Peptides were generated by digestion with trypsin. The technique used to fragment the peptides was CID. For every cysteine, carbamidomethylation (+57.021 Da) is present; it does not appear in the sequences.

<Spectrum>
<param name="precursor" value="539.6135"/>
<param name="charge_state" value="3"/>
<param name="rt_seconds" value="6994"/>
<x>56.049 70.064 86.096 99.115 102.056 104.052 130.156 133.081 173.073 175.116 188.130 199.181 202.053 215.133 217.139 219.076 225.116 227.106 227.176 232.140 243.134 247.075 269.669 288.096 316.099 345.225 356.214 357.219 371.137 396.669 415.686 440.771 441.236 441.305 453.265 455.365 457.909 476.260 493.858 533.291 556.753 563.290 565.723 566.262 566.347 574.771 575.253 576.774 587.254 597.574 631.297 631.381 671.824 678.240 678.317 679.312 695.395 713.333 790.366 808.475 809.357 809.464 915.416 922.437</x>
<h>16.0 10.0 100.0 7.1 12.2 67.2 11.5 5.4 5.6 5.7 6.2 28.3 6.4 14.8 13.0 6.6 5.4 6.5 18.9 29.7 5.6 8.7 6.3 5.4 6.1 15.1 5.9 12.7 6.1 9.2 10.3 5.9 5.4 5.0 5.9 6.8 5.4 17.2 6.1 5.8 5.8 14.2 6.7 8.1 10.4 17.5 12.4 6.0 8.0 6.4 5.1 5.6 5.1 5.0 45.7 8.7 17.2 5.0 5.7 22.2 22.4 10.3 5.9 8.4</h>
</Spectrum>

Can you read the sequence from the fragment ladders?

A neutral mass of 1615.819 Da follows from the precursor at m/z 539.6135 with charge 3+.

From a start of water plus a proton (19.018), the y ions read from the C-terminal end:
y1 175.116: +156.098 = R
y2 232.140: +57.024 = G
y3 345.225: +113.085 = L/I
y4 476.260: +131.035 = M
y5 563.290: +87.030 = S
y6 678.317: +115.027 = D
y7 809.357: +131.040 = M
y8 922.437: +113.080 = L/I
Whole peptide (MH+) minus the last y ion: 694.39 = unidentified residues

Reading the b ions from the N-terminus, with a proton (1.007) as the start:
b2 227.176: +226.169 = perhaps L/I + L/I
b3 356.214: +129.038 = E
b5 566.347: +210.133 = a gap consistent with L/I + P
b6 695.395: +129.048 = E
b7 808.475: +113.080 = L/I

So far the sequence reads <gap 226.169>E<gap 210.133>ELMDSMLGR, with masses in place of the unread parts. Read L as L or I.

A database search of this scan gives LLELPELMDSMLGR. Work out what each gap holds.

- LL: calculated 226.168, observed 226.169
- LP: calculated 210.137, observed 210.133
Total: 1615.831 Da calculated, 1615.819 Da from the precursor.

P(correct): 99%
Ion assignments: y1 (175.12), y2 (232.14), y3 (345.23), y4 (476.26), y5 (563.29), y6 (678.32), y7 (809.36), y8 (922.44), y10++ (574.77), b2 (227.18), b3 (356.21), b5 (566.35), b6 (695.40), b7 (808.48), y7-NH3++ (396.67), y10-NH3++ (566.26), a2 (199.18), internal-SM (219.08), internal-LE (243.13), internal-MD (247.08), internal-LELP (453.27), imm P (70.06), imm L/I (86.10), imm M (104.05)